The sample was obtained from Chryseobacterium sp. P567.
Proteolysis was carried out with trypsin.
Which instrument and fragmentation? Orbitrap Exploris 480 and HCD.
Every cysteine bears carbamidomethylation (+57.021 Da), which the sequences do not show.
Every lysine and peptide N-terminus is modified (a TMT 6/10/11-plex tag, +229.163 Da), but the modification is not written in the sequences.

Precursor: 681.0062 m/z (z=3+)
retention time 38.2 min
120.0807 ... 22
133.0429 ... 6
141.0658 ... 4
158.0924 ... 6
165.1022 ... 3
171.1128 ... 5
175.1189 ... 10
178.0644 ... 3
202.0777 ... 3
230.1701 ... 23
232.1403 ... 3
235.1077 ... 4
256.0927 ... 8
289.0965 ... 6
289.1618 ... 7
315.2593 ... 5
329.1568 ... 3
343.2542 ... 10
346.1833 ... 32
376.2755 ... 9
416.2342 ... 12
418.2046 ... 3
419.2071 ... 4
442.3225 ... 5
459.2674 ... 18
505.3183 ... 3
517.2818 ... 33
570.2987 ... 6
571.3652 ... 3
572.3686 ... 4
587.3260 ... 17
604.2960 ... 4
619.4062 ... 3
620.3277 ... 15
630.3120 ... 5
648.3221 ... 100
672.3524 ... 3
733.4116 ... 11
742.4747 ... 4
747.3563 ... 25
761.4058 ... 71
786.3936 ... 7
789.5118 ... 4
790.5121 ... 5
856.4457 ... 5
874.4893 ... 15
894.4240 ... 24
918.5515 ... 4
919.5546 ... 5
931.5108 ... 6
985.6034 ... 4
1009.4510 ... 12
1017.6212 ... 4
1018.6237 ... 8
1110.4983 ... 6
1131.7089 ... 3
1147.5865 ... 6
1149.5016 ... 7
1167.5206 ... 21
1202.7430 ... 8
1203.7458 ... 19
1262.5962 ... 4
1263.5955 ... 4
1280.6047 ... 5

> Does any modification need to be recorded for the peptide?
None to report.

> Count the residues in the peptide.
A total of 17 residues.

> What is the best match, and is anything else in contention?
ADTMILGTDFCQLGGGR (prob. 99%)

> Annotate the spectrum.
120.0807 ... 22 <imm(F)>
133.0429 ... 6 <imm(C(cam))>
141.0658 ... 4 <?>
158.0924 ... 6 <y1-NH3>
165.1022 ... 3 <?>
171.1128 ... 5 <int. LG>
175.1189 ... 10 <y1>
178.0644 ... 3 <?>
202.0777 ... 3 <?>
230.1701 ... 23 <tag ion>
232.1403 ... 3 <y2>
235.1077 ... 4 <?>
256.0927 ... 8 <?>
289.0965 ... 6 <int. CQ>
289.1618 ... 7 <y3>
315.2593 ... 5 <?>
329.1568 ... 3 <y4-NH3>
343.2542 ... 10 <?>
346.1833 ... 32 <y4>
376.2755 ... 9 <?>
416.2342 ... 12 <b2>
418.2046 ... 3 <?>
419.2071 ... 4 <?>
442.3225 ... 5 <?>
459.2674 ... 18 <y5>
505.3183 ... 3 <?>
517.2818 ... 33 <b3>
570.2987 ... 6 <y6-NH3>
571.3652 ... 3 <?>
572.3686 ... 4 <?>
587.3260 ... 17 <y6>
604.2960 ... 4 <?>
619.4062 ... 3 <?>
620.3277 ... 15 <a4>
630.3120 ... 5 <b4-H2O>
648.3221 ... 100 <b4>
672.3524 ... 3 <?>
733.4116 ... 11 <a5>
742.4747 ... 4 <?>
747.3563 ... 25 <y7>
761.4058 ... 71 <b5>
786.3936 ... 7 <?>
789.5118 ... 4 <?>
790.5121 ... 5 <?>
856.4457 ... 5 <?>
874.4893 ... 15 <b6>
894.4240 ... 24 <y8>
918.5515 ... 4 <?>
919.5546 ... 5 <?>
931.5108 ... 6 <b7>
985.6034 ... 4 <?>
1009.4510 ... 12 <y9>
1017.6212 ... 4 <?>
1018.6237 ... 8 <?>
1110.4983 ... 6 <y10>
1131.7089 ... 3 <?>
1147.5865 ... 6 <b9>
1149.5016 ... 7 <y11-H2O>
1167.5206 ... 21 <y11>
1202.7430 ... 8 <?>
1203.7458 ... 19 <?>
1262.5962 ... 4 <y12-H2O>
1263.5955 ... 4 <y12-H2O 13C>
1280.6047 ... 5 <y12>